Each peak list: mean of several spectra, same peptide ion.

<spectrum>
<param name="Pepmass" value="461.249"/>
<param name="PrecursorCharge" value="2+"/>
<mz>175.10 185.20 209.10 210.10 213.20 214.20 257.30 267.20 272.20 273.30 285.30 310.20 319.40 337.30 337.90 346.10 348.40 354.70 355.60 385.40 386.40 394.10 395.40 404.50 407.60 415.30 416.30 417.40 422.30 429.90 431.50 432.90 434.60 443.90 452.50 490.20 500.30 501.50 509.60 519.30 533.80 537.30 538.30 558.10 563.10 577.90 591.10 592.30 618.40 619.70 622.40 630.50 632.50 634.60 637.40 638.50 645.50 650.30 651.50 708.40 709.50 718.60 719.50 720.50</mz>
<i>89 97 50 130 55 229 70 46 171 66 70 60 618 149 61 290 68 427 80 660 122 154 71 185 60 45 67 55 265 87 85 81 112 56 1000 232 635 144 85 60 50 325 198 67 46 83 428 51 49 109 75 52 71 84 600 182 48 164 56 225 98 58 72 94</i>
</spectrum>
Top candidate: GGVAHDLPR
Reliability: near certain
Next best: nothing close
Formula: C39H64N14O12
Theoretical neutral mass: 920.4828 Da
Cleavages seen: 8 of 8
Species: Escherichia coli
Residues the ladder does not order: none
Peak assignments: 452.50 precursor-18^2; 385.40 y3; 500.30 y4; 319.40 y5^2; 637.40 y5; 354.70 y6^2; 537.30 b6; 422.30 b5; 214.20 b3; 708.40 y6; 404.50 y7^2; 638.50 y5 iso1; 272.20 y2; 650.30 b7; 386.40 y3 iso1; 709.50 y6 iso1; 175.10 y1; 432.90 y8^2; 622.40 a7; 285.30 b4; 519.30 b6-18; 267.20 b4-18

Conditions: The material is from Escherichia coli. Fragmentation | CID. Fragment tolerance: 0.5 m/z.